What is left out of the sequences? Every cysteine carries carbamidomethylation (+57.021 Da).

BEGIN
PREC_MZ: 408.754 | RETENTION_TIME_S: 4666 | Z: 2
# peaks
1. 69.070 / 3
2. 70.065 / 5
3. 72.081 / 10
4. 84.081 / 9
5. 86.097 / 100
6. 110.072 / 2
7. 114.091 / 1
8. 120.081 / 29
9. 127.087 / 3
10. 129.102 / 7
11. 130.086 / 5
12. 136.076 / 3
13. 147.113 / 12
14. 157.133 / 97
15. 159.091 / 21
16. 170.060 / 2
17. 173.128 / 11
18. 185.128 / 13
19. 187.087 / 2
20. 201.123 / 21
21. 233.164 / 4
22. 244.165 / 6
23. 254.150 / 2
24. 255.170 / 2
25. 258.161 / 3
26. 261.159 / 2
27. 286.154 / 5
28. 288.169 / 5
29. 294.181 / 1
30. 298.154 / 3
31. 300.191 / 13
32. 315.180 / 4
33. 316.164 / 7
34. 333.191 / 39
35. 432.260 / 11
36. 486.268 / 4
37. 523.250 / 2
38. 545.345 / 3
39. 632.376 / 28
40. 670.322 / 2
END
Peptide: AISLVWK (0.75); or ALSIVWK (0.25)
Mass alone cannot separate the I and L versions.
Annotation, assuming the first: V immonium 72.081, K-17 immonium 84.081, L/I immonium 86.097, y1-18 129.102, y1-17 130.086, y1 147.113, a2 157.133, W immonium 159.091, int(IS-28) 173.128, b2 185.128, int(IS) 201.123, a3 244.165, b3-18 254.150, int(VW-28) 258.161, int(VW) 286.154, int(SLV) 300.191, y2-18 315.180, y2-17 316.164, y2 333.191, y3 432.260, int(SLVW) 486.268, y4 545.345, y5 632.376

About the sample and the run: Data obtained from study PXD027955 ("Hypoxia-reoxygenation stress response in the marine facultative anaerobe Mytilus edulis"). Taxon: Mytilus edulis. Sample conditions: material: digestive gland mitochondria; extract: phosphoprotein enrichment; treatment: normoxic control. For digestion, trypsin was used. MS instrument: Q Exactive.